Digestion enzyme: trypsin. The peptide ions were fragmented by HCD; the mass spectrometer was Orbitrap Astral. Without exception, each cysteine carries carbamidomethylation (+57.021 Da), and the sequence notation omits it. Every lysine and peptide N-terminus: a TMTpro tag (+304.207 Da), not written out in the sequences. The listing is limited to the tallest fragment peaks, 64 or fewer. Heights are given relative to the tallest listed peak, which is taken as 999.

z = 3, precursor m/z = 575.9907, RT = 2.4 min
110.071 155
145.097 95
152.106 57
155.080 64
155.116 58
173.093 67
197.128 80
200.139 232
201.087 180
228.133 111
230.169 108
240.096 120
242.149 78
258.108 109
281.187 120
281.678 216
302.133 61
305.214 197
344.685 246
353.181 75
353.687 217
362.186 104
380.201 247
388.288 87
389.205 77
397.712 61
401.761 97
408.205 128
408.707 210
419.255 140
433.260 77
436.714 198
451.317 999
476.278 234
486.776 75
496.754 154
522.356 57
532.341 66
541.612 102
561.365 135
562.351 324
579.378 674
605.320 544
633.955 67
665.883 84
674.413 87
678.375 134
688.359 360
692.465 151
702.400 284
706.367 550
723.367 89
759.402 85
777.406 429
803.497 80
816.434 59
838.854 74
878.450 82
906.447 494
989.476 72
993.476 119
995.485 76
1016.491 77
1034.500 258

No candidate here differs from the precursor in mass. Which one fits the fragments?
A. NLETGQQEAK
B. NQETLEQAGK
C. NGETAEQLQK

Answer: C, NGETAEQLQK. The number of matched b and y ions is 4 for A, 4 for B and 10 for C.

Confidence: 99%
Explained peaks: 145.097 internal TA-CO | 155.080 internal TA-H2O | 173.093 internal TA | 201.087 internal AE | 240.096 internal EQ-H2O | 242.149 internal QL | 258.108 internal EQ | 281.678 y2-NH3 2+ | 302.133 internal ETA | 305.214 whole tag | 419.255 b1 | 451.317 y1 | 476.278 b2 | 561.365 y2-H2O | 562.351 y2-NH3 | 579.378 y2 | 605.320 b3 | 678.375 a4 | 688.359 b4-H2O | 692.465 y3 | 706.367 b4 | 759.402 b5-H2O | 777.406 b5 | 803.497 y4-NH3 | 878.450 a6 | 906.447 b6 | 1016.491 b7-H2O | 1034.500 b7